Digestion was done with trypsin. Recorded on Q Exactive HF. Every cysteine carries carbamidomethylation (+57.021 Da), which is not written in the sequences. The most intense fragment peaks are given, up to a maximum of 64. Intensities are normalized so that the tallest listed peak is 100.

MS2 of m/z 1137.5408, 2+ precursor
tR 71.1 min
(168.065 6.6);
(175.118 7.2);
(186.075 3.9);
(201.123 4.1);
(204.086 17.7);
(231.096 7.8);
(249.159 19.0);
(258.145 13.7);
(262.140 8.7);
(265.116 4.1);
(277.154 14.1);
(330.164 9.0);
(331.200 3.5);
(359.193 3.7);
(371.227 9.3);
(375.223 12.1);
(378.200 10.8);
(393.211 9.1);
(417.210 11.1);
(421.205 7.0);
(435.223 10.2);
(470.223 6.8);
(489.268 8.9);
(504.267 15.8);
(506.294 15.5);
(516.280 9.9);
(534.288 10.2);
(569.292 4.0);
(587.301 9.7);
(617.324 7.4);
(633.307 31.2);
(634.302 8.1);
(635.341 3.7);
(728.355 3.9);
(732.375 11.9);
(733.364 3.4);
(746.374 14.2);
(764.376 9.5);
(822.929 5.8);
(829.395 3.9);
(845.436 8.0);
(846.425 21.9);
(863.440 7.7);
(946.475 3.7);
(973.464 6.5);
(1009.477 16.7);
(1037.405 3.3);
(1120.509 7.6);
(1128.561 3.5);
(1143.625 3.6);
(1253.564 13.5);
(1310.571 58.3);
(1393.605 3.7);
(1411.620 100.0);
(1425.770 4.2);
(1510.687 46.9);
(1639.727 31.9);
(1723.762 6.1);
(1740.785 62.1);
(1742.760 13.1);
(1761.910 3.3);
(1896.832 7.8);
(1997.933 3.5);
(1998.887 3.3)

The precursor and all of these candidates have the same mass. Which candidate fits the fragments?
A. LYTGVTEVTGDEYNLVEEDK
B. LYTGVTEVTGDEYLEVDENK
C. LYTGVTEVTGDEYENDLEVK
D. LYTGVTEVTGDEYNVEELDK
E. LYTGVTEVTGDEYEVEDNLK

Choose D, LYTGVTEVTGDEYNVEELDK. b and y ions that find a matching peak: 18 for A, 16 for B, 17 for C, 21 for D and 17 for E.

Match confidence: near certain
Ions assigned: 262.140 y2, 375.223 y3, 504.267 y4, 633.307 y5, 732.375 y6, 846.425 y7, 1009.477 y8, 1253.564 y10, 1310.571 y11, 1411.620 y12, 1510.687 y13, 1639.727 y14, 1740.785 y15, 1997.933 y18, 277.154 b2, 378.200 b3, 435.223 b4, 534.288 b5, 635.341 b6, 764.376 b7, 863.440 b8, 829.395 y7-NH3, 1120.509 y9-H2O, 1393.605 y12-H2O, 1723.762 y15-NH3, 417.210 b4-H2O, 516.280 b5-H2O, 617.324 b6-H2O, 746.374 b7-H2O, 845.436 b8-H2O, 946.475 b9-H2O, 249.159 a2, 506.294 a5, 201.123 internal VT, 231.096 internal TE, 258.145 internal TGV, 265.116 internal YT, 330.164 internal VTE, 359.193 internal TGVT, 421.205 internal YTGV